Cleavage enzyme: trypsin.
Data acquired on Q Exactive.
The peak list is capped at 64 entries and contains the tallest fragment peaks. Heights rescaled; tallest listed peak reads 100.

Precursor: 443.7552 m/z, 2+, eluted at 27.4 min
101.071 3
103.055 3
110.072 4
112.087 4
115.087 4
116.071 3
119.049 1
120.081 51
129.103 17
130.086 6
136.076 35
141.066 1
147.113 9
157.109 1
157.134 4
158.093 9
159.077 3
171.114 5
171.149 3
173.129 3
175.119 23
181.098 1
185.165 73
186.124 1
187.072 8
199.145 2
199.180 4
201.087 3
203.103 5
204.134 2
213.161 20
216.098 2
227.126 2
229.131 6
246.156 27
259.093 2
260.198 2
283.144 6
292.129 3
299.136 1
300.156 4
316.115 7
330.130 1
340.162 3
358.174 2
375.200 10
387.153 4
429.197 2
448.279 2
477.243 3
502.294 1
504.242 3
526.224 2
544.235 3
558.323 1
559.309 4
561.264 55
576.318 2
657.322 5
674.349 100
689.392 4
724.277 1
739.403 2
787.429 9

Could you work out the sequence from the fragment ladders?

A precursor at m/z 443.7552 with charge 2+ means a neutral mass of 885.496 Da.

y ladder, read from the C-terminal end, beginning with water plus a proton (19.018):
y1 175.119: +156.101 = R
y2 246.156: +71.037 = A
y3 375.200: +129.044 = E
y4 504.242: +129.042 = E
y5 561.264: +57.022 = G
y6 674.349: +113.085 = L/I
y7 787.429: +113.080 = L/I
Remainder from the last y ion to MH+: 99.07 = V

We match the spectrum to VIIGEEAR, calculated mass 885.492 Da. Caveat: nothing in these steps tells L from I.

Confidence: 0.99
Ions assigned: 674.349 [y6]; 185.165 [a2]; 561.264 [y5]; 246.156 [y2]; 175.119 [y1]; 213.161 [b2]; 375.200 [y3]; 158.093 [y1-NH3]; 787.429 [y7]; 187.072 [int. GE]; 316.115 [int. GEE]; 229.131 [y2-NH3]; 657.322 [y6-NH3]; 171.114 [int. IG]; 112.087 [imm. R-NH3]; 387.153 [int. GEEA]; 300.156 [int. IGE]; 504.242 [y4]; 544.235 [y5-NH3]; 159.077 [int. GE-CO]; 201.087 [int. EA]; 358.174 [y3-NH3]; 259.093 [int. EE]; 429.197 [int. IGEE]; 330.130 [int. EEA]; 157.109 [y1-H2O]